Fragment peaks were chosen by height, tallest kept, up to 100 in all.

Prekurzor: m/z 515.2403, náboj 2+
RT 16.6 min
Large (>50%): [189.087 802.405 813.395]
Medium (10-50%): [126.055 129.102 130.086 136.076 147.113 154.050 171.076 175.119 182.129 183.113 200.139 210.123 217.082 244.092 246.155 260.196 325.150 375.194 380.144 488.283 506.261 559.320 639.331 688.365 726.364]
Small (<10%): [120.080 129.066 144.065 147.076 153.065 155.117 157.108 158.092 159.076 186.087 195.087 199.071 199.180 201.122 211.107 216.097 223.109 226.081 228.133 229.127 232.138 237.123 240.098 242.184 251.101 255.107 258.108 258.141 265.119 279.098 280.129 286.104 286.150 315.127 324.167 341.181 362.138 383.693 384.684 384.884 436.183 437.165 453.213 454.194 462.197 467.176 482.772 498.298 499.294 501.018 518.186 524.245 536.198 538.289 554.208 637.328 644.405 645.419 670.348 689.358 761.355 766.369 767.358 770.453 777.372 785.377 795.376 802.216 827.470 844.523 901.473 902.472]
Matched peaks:
147.113 y1
260.196 y2
538.289 y4
639.331 y5
726.364 y6
813.395 y7
217.082 b2
129.102 y1-H2O
130.086 y1-NH3
242.184 y2-H2O
795.376 y7-H2O
199.071 b2-H2O
286.104 b3-H2O
189.087 a2
380.144 int TYD
467.176 int STYD
136.076 imm(Y)
Match: SESSTYDLK (99%)
Chemical formula: C43H68N10O19 | Error: -0.2 ppm | Bond coverage: 6 of 8 | Residues whose order the peaks leave open: S1-E2, Y6-D7

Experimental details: The biological material was derived from Arabidopsis thaliana. Digestion: trypsin. The spectra come from Orbitrap Exploris 480, and fragmentation was by HCD.